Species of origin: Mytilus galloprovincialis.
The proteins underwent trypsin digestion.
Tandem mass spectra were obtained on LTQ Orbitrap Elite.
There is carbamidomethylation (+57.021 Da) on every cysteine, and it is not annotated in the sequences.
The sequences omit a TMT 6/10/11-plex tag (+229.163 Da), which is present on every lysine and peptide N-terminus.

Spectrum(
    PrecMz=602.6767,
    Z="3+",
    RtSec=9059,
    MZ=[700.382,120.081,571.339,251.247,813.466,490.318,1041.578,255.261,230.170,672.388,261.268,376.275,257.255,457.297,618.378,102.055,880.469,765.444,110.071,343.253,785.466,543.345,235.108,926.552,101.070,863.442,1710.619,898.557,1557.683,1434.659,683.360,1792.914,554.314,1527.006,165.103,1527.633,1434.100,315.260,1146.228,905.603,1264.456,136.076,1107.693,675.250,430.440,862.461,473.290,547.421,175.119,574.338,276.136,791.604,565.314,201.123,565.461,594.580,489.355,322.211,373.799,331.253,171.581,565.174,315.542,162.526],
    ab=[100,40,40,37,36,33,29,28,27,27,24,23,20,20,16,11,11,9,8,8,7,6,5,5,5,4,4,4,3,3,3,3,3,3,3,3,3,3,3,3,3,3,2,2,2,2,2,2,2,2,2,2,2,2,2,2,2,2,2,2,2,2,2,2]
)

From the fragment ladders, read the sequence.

The precursor is at m/z 602.6767, its charge is 3+, and its neutral mass is 1805.008 Da.

For the y series, read from the C-terminus and start from water plus a proton (19.018):
y1 376.275: +357.257 = K(+229.16)
y2 490.318: +114.043 = N
y3 618.378: +128.060 = Q
y4 765.444: +147.066 = F
y5 880.469: +115.025 = D
Whole peptide (MH+) minus the last y ion: 925.55 = a gap of unknown composition

For the b series, read from the N-terminus and start from a proton (1.007):
b1 343.253: +342.246 = L/I with the terminal +229.16
b2 457.297: +114.044 = N
b3 571.339: +114.042 = N
b4 700.382: +129.043 = E
b5 813.466: +113.084 = L/I
b6 926.552: +113.086 = L/I
b7 1041.578: +115.026 = D

Answer: the peptide is INNELLDFQNK, with calculated mass 1805.009 Da. These steps cannot tell L from I.

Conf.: secure, 99%
Ions assigned:
m/z 101.070: imm Q
m/z 102.055: imm E
m/z 120.081: imm F
m/z 230.170: cleaved tag
m/z 276.136: int(FQ)
m/z 315.260: a1+
m/z 343.253: b1+
m/z 376.275: y1+
m/z 457.297: b2+
m/z 473.290: y2-NH3+
m/z 490.318: y2+
m/z 543.345: a3+
m/z 554.314: b3-NH3+
m/z 571.339: b3+
m/z 618.378: y3+
m/z 672.388: a4+
m/z 683.360: b4-NH3+
m/z 700.382: b4+
m/z 765.444: y4+
m/z 813.466: b5+
m/z 862.461: y5-H2O+
m/z 863.442: y5-NH3+
m/z 880.469: y5+
m/z 898.557: a6+
m/z 926.552: b6+
m/z 1041.578: b7+